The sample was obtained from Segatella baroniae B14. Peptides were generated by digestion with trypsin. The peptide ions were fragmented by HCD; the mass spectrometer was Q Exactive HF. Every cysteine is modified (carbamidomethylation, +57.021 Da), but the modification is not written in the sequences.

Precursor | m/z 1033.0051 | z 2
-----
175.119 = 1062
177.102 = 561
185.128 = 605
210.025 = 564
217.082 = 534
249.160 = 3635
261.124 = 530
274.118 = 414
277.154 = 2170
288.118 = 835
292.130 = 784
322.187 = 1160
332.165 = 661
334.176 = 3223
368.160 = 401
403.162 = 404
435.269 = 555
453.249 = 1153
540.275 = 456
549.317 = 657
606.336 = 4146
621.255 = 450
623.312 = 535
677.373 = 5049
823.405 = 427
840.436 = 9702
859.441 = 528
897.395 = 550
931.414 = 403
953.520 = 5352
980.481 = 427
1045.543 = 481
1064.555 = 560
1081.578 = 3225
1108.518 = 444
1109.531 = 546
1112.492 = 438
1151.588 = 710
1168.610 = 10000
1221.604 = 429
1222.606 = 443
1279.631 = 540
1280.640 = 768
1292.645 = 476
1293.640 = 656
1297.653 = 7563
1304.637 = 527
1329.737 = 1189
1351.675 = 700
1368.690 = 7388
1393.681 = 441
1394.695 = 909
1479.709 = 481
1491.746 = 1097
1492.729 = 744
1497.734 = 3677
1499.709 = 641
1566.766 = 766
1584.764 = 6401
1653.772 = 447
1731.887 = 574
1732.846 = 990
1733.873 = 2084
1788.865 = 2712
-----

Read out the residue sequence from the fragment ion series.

Precursor neutral mass is 2063.996 Da (m/z 1033.0051, charge state 2+).

y series, C-terminal residue first, counted from water plus a proton (19.018):
y1 175.119: +156.101 = R
y2 322.187: +147.068 = F
y3 435.269: +113.082 = L/I
y4 549.317: +114.048 = N
y5 606.336: +57.019 = G
y6 677.373: +71.037 = A
y7 840.436: +163.063 = Y
y8 953.520: +113.084 = L/I
y9 1081.578: +128.058 = Q
y10 1168.610: +87.032 = S
y11 1297.653: +129.043 = E
y12 1368.690: +71.037 = A
y13 1497.734: +129.044 = E
y14 1584.764: +87.030 = S
y16 1788.865: +204.101 = a gap that fits F + G (order open)
From the final y ion to the whole peptide (MH+): 276.14 = a gap that fits L/I + Y (order open)

From a start of one proton (1.007), the b ions read from the N-terminal end:
b2 277.154: +276.147 = a gap that fits L/I + Y (order open)
b3 334.176: +57.022 = G
b ion 897.395: +563.219 = a gap that this step does not resolve
b ion 1112.492: +215.097 = a gap that fits N + T, or Q + S (order open)

b 334.176 plus y 1584.764 differs from the neutral mass plus two protons by 147.07 = F

These singly charged ions give only part of the sequence: <276.147>GFSEAESQLYAGNLFR. Leu and Ile weigh the same, so both are written L.

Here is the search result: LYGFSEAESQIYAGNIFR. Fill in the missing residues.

LY accounts for the 276.147 gap (calc. 276.147).
Its calculated mass is 2063.995 Da, and the precursor gives 2063.996.

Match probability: 0.99
Assignments:
y1	175.119
int(SE)	217.082
a2	249.160
int(GFS-H2O)	274.118
b2	277.154
int(SEA)	288.118
int(GFS)	292.130
y2	322.187
b3	334.176
int(YGF)	368.160
y3	435.269
y4	549.317
y5	606.336
y6	677.373
y7-NH3	823.405
y7	840.436
b8	897.395
y8	953.520
y9-NH3	1064.555
y9	1081.578
b10	1112.492
y10-NH3	1151.588
y10	1168.610
y11-H2O	1279.631
y11-H2O M+1	1280.640
y11	1297.653
y12-NH3	1351.675
y12	1368.690
y13-H2O	1479.709
y13	1497.734
y14-H2O	1566.766
y14	1584.764
y16	1788.865